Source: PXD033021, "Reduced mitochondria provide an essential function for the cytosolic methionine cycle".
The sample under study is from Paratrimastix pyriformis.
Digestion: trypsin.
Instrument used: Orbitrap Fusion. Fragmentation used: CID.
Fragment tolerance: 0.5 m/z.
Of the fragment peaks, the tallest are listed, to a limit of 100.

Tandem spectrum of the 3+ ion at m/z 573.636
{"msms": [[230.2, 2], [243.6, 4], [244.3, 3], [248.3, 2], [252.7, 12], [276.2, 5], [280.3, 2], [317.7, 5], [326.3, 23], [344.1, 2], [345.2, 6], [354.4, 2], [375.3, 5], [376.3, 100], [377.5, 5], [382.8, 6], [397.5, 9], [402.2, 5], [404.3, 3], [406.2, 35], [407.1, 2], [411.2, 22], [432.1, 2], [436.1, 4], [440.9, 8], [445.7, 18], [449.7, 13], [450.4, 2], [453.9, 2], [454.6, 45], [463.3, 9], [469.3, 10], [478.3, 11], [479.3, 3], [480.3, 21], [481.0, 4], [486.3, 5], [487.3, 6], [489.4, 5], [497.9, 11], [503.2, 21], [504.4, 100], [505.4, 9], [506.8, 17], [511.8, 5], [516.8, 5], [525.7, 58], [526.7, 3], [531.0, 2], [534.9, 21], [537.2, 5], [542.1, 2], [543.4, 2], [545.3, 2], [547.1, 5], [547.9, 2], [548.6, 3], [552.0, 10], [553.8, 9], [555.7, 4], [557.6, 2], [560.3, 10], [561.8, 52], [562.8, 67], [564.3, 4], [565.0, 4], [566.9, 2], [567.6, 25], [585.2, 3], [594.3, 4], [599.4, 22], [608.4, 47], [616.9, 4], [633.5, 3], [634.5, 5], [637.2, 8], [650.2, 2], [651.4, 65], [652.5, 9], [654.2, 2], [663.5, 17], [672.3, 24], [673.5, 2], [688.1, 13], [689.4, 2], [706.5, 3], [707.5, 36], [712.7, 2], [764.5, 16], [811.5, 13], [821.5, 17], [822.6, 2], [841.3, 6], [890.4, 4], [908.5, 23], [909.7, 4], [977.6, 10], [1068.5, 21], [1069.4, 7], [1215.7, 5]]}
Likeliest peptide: (tmt)-SSVGFGGSC(cam)FQK(tmt)
Reliability: 0.99
Mods: a TMT 6/10/11-plex tag on the N-terminus, carbamidomethylation on C9 and a TMT 6/10/11-plex tag on K12; Chemical formula: C70[13C]8H121N17[15N]2O22S; Theoretical neutral mass: 1717.8863 Da; Explained intensity: 68%; From protein: UDP-glucose 6-dehydrogenase (PAPYR_8989, A0ABQ8U9G9); Residues: 272-283; Organism: Paratrimastix pyriformis
Identified fragments: 504.4 is y2+, 376.3 is y1+, 651.4 is y3+, 525.7 is b9-H2O++, 608.4 is b10++, 454.6 is b8++, 707.5 is b5+, 406.2 is y4++, 672.3 is b11++, 908.5 is b8+, 326.3 is y3++, 599.4 is b10-H2O++, 411.2 is b7++, 503.2 is b3+, 1068.5 is b9+, 534.9 is b9++, 445.7 is b8-H2O++, 663.5 is b11-H2O++, 506.8 is y7++, 821.5 is b7+, 764.5 is b6+, 449.7 is y5++, 811.5 is y4+, 497.9 is y7-H2O++, 478.3 is y6++, 469.3 is y6-H2O++, 560.3 is b4+, 505.4 is y2+ 13C, 652.5 is y3+ 13C, 1069.4 is b9+ 13C, 382.8 is b6++, 634.5 is y3-NH3+, 377.5 is y1+ 13C, 1215.7 is b10+, 909.7 is b8+ 13C, 404.3 is b2+, 633.5 is y3-H2O+, 822.6 is b7+ 13C